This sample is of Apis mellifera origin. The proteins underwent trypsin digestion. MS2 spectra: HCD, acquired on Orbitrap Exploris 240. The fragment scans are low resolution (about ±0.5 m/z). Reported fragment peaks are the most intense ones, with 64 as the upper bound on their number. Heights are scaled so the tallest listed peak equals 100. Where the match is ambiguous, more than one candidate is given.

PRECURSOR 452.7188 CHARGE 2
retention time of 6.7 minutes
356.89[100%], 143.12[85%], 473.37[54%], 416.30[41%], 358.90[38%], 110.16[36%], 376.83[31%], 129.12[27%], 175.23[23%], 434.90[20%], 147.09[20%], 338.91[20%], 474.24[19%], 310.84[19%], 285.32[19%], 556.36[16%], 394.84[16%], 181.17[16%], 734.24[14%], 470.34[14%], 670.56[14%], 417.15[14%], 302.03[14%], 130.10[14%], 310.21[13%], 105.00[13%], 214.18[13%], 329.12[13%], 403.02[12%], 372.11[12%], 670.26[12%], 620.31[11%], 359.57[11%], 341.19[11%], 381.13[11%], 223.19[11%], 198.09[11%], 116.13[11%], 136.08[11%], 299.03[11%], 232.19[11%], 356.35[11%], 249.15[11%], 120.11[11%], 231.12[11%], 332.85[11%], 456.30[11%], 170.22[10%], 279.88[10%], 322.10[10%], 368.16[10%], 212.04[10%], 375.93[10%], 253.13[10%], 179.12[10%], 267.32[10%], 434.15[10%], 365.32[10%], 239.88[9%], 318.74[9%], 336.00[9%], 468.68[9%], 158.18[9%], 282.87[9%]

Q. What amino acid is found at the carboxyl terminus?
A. Arginine [R].

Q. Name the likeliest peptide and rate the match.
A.
1. GINM[Oxidation]GPSGR, 0.99

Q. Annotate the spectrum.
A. 143.12 a2, 158.18 y1-NH3, 175.23 y1, 214.18 y2-H2O, 232.19 y2, 267.32 b3-H2O, 285.32 b3, 310.84 y6^2, 358.90 y7-H2O^2, 416.30 y4, 417.15 y4 isotope, 456.30 y5-NH3, 473.37 y5, 474.24 y5 isotope, 620.31 y6